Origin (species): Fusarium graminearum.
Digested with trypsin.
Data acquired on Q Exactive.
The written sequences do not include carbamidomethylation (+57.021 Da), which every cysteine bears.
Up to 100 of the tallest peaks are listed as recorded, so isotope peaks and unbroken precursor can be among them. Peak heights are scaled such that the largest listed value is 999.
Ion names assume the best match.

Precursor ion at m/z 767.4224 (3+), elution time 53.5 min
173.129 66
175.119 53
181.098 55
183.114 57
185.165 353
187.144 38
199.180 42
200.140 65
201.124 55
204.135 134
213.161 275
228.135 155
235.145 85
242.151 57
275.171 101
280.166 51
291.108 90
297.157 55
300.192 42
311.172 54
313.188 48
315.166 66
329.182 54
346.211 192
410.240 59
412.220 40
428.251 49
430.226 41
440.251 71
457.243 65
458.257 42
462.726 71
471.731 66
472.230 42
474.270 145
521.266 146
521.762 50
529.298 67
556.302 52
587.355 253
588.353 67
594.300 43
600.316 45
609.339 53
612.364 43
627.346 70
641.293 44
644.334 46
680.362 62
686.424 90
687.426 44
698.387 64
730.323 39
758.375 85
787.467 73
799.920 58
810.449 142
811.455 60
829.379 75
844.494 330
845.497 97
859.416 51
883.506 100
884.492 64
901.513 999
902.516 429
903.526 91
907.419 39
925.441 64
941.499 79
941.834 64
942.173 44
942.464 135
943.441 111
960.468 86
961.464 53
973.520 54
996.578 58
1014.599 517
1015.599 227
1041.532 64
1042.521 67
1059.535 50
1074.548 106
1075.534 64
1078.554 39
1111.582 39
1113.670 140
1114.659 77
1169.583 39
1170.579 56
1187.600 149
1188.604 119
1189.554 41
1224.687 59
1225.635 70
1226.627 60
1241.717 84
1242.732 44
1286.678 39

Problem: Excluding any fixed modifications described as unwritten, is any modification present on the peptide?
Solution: No, there is none to report.

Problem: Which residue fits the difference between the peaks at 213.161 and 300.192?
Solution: The spacing comes out at 87.031. That corresponds to serine (S), residue mass 87.032.

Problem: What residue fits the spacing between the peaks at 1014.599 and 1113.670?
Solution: Spacing 99.071 -> valine (V), residue mass 99.068.

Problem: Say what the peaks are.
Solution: y10+ 901.513, y11+ 1014.599, y10+ iso1 902.516, a2+ 185.165, y9+ 844.494, b2+ 213.161, y6+ 587.355, y11+ iso1 1015.599, y4+ 346.211, int VQ 228.135, b12+ 1187.600, y5+ 474.270, y12+ 1113.670, b10-H2O+ 942.464, y2+ 204.135, b12+ iso1 1188.604, b10-NH3+ 943.441, y3+ 275.171, y10-H2O+ 883.506, y9+ iso1 845.497, y10+ iso2 903.526, y7+ 686.424, b10+ 960.468, b8+ 758.375, y13+ 1241.717, y8+ 787.467, b5-H2O+ 440.251, b11-NH3+ 1042.521, b6+ 529.298, y6+ iso1 588.353, int GGTV 315.166, int TV-CO 173.129, y5-NH3+ 457.243, int VQ-CO 200.140, y10-NH3+ 884.492, b11-H2O+ 1041.532, y13-NH3+ 1224.687, y11-H2O+ 996.578, int TV-H2O 183.114, int LQ 242.151, b12-NH3+ 1170.579, int TV 201.124, y4-NH3+ 329.182, b10+ iso1 961.464, b9+ 859.416, b11+ 1059.535, int TVQV 428.251, int LQA 313.188, b7+ 644.334, y7+ iso1 687.426, y13-H2O++ 612.364, b5+ 458.257, b3+ 300.192, b12-H2O+ 1169.583, b13+ 1286.678

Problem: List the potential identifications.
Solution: LVSSAADNTTVQVIGGTVLQAAGK - very strong, 99%

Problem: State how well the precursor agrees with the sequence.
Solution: Expected m/z 767.4201; deviation +3.1 ppm.

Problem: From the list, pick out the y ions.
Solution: y2, y3, y4, y5, y6, y7, y8, y9, y10, y11, y12 and y13.

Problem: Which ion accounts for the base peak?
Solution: The ion observed at m/z 901.513 is y10+. It represents the last 10 residues (GGTVLQAAGK), charge 1+.